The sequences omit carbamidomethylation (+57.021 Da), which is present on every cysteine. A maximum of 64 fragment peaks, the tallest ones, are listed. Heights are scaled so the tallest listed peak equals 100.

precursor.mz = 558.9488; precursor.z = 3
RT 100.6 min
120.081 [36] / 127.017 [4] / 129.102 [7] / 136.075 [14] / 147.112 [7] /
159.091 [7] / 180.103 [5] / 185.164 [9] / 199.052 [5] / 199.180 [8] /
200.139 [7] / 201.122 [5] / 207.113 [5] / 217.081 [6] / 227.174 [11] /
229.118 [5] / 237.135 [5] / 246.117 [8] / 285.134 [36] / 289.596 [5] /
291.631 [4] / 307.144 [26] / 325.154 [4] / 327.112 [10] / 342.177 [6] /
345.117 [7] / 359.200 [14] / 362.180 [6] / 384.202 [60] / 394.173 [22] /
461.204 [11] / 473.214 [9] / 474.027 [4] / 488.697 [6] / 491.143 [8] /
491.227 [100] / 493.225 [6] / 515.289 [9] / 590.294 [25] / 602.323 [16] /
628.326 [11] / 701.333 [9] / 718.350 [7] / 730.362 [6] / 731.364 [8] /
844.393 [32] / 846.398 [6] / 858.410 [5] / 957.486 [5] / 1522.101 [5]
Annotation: {"y1": 147.11, "y2": 307.14, "y3": 394.17, "y4": 491.23, "y4++": 246.12, "y5": 590.29, "y6": 718.35, "b2": 285.13, "b3": 384.20, "b5": 628.33, "b7": 844.39, "b8": 957.49, "y1-H2O": 129.10, "y4-H2O": 473.21, "y6-NH3": 701.33, "internal DL-CO": 201.12, "internal TD": 217.08, "internal DL": 229.12, "internal HV": 237.14, "internal PFTD": 461.20, "Imm-F": 120.08}
Top hit: FHVPFTDLQVPSCK [99%]
Calculated monoisotopic mass: 1673.8236 Da
Matched intensity: 67%
Bonds covered: 10 of 13
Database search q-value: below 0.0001
Source protein: Apolipoprotein B-100 (APOB, P04114)
Cleavage: one end was not made by the enzyme

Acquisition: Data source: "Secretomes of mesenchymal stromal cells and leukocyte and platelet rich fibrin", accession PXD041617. The biological source of the sample is Homo sapiens. Sample details: material: L-PRF conditioned medium; extract: conditioned medium, 3 kDa ultrafiltration. Proteins were proteolysed with trypsin. Mass spectrometer: LTQ Orbitrap Elite. Fragmentation method: HCD.